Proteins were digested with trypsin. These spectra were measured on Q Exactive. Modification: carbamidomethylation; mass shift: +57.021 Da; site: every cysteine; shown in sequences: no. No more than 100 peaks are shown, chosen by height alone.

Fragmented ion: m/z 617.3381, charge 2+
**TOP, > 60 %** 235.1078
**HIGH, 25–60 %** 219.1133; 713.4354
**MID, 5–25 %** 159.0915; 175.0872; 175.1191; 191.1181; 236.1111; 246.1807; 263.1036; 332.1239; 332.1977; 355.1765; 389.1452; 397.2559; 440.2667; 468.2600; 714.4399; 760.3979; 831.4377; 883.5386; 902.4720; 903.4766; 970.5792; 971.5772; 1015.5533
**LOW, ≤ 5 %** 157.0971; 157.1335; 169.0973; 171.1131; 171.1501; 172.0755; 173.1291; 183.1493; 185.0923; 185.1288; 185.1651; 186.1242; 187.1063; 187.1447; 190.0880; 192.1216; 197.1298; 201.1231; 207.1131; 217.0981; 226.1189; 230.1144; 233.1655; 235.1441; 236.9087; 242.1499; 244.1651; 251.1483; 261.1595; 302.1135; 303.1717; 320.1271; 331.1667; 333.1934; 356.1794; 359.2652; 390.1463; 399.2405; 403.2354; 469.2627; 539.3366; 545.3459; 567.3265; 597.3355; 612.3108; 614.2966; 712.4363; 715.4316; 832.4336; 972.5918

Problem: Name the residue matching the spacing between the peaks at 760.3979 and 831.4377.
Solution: The match is alanine (A): gap 71.0398, residue mass 71.0371.

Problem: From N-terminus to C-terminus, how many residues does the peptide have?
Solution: 11 residues long.

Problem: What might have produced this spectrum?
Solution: AFIAAYAEHLK
Confidence in the match: almost certain, 99%

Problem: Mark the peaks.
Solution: 219.11 -> b2 | 902.47 -> y8 | 191.12 -> a2 | 903.48 -> y8 iso1 | 831.44 -> y7 | 760.40 -> y6 | 397.26 -> y3 | 1015.55 -> y9 | 332.20 -> b3 | 832.43 -> y7 iso1 | 597.34 -> y5 | 403.24 -> b4 | 192.12 -> a2 iso1

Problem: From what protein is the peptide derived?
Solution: Small ribosomal subunit protein eS19 (RS19, B8C3T8, Thalassiosira pseudonana), residues 17 to 27 (other genes whose proteins hold it: 1).

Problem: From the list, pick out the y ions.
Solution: y3, y5, y6, y7, y8 and y9.